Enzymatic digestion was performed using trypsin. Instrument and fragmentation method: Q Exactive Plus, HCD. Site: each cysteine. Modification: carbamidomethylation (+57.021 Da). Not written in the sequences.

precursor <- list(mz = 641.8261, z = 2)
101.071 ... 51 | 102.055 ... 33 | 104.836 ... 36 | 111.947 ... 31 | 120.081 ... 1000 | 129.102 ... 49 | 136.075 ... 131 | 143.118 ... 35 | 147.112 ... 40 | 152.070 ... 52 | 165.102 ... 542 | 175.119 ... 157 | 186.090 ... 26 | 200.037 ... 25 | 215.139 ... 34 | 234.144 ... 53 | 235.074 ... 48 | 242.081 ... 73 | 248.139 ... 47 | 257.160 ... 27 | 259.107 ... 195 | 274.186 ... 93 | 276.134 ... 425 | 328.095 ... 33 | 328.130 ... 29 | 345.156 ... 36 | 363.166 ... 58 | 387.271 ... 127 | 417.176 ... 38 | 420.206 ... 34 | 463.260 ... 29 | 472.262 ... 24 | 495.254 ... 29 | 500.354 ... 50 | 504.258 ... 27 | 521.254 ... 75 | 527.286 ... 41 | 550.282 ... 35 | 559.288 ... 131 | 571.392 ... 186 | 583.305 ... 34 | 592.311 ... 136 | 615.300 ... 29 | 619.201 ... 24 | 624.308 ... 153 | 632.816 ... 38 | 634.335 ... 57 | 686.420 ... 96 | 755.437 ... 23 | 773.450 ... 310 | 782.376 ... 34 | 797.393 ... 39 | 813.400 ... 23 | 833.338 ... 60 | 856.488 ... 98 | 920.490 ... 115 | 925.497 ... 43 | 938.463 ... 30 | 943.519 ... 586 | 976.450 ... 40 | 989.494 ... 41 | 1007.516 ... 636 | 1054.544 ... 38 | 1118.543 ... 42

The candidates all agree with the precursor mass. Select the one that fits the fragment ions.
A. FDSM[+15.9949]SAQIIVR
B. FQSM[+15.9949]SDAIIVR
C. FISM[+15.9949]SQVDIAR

B = FQSM[+15.9949]SDAIIVR. Match counts for b and y ions: 4 for A, 12 for B and 1 for C.

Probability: 99%
Annotated peaks: 101.071 [immonium Q] | 120.081 [immonium F] | 175.119 [y_1] | 235.074 [internal SM[+15.9949]] | 248.139 [a_2] | 257.160 [y_2-NH3] | 259.107 [b_2-NH3] | 274.186 [y_2] | 276.134 [b_2] | 345.156 [b_3-H2O] | 363.166 [b_3] | 387.271 [y_3] | 472.262 [y_9-CH4SO^2+] | 495.254 [y_9-H2O^2+] | 500.354 [y_4] | 504.258 [y_9^2+] | 559.288 [y_10-H2O^2+] | 571.392 [y_5] | 632.816 [prec-H2O^2+] | 686.420 [y_6] | 755.437 [y_7-H2O] | 773.450 [y_7] | 856.488 [y_8-CH4SO] | 920.490 [y_8] | 943.519 [y_9-CH4SO] | 1007.516 [y_9] | 1118.543 [y_10-NH3]